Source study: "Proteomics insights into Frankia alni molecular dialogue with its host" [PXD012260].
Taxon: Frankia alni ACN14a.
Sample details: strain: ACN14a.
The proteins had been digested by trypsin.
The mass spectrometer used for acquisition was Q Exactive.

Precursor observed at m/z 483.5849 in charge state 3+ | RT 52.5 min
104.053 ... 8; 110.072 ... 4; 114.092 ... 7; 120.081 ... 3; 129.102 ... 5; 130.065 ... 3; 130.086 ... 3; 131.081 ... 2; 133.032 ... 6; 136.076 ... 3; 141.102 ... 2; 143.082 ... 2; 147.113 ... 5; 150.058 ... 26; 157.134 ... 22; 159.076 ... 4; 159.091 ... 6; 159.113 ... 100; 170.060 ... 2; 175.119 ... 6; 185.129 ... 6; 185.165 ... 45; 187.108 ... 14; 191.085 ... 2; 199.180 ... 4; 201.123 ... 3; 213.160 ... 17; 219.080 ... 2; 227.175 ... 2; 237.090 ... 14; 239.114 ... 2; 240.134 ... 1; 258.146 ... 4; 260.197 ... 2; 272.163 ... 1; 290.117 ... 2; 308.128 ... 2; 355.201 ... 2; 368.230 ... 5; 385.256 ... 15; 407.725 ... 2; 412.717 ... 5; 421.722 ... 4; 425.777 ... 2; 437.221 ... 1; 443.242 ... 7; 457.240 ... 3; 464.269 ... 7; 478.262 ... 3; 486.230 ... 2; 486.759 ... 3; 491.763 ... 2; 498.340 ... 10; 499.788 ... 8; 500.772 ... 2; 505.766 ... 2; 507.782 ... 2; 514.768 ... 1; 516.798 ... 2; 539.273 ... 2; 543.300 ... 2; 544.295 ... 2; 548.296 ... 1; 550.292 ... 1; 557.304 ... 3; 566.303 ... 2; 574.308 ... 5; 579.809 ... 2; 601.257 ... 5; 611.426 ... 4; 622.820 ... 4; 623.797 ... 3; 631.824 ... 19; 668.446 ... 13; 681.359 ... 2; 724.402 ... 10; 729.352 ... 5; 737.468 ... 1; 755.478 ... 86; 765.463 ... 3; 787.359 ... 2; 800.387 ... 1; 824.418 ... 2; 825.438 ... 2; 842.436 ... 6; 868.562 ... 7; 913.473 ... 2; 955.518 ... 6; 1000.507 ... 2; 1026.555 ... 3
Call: SVDDRVDKLIASM (near certain)
Mass error: -0.8 ppm
Cleavages seen: 9 of 12
Neutral mass: 1447.733 Da
Order taken from the database: R5-D7, K8-L9
Peak identities: 159.113 = a2; 150.058 = y1; 631.824 = y11^2; 237.090 = y2; 187.108 = b2; 104.053 = imm(M); 574.308 = y10^2; 622.820 = y11-H2O^2; 290.117 = y3-H2O; 787.359 = b7; 219.080 = y2-H2O; 505.766 = b9-H2O^2; 681.359 = y12^2; 516.798 = y9^2; 308.128 = y3; 486.230 = internal-VDDR; 514.768 = b9^2; 272.163 = internal-IAS
Probable second peptide in the scan: VLSGLIPLR (2+, m/z 484.32): 175.119 = y1; 213.160 = b2; 385.256 = y3; 498.340 = y4; 611.426 = y5; 668.446 = y6; 755.478 = y7; 868.562 = y8